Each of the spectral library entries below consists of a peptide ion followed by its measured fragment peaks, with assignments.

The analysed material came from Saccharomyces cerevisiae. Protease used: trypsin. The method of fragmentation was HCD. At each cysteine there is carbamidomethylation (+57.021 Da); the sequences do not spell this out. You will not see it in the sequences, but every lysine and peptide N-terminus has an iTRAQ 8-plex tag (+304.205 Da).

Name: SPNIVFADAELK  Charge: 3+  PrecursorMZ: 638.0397
- 603.342 999 b3
- 716.426 563 b4
- 392.246 364 b1
- 451.320 322 y1
- 688.431 198 a4
- 815.494 190 b5
- 564.404 164 y2
- 358.717 99
- 334.140 84 internal-FAD
- 602.340 84
- 693.447 75 y3
- 575.347 64 a3
- 302.174 61
- 173.468 59
- 212.103 59 internal-PN
- 305.214 58 whole tag
- 230.170 50
- 191.118 47 internal-FA-CO
- 219.113 45 internal-FA
- 715.424 44
- 187.071 42 internal-AD
- 408.251 38
- 374.236 37 y4-NH3^2+
- 219.149 35 internal-VF-CO
- 764.485 35 y4
- 879.510 34 y5
- 364.251 33 a1
- 159.076 30 internal-AD-CO
- 450.317 30
- 173.474 29
- 201.087 27 internal-AE
- 231.155 27
- 391.244 27
- 787.499 26 a5
- 675.436 24 y3-H2O
- 247.144 24 internal-VF
- 336.206 23
- 233.180 23
- 258.108 20 internal-ADA
- 316.114 19 internal-DAE
- 388.288 19
- 197.128 19
- 687.429 17
- 950.546 16 y6
- 280.165 16
- 814.494 15
- 325.187 15 internal-PNI
- 563.401 15
- 427.298 14
- 245.153 14
- 236.148 12
- 962.562 12 b6
- 344.719 10
- 798.466 10 b5-NH3
- 232.177 10
Reliability: confident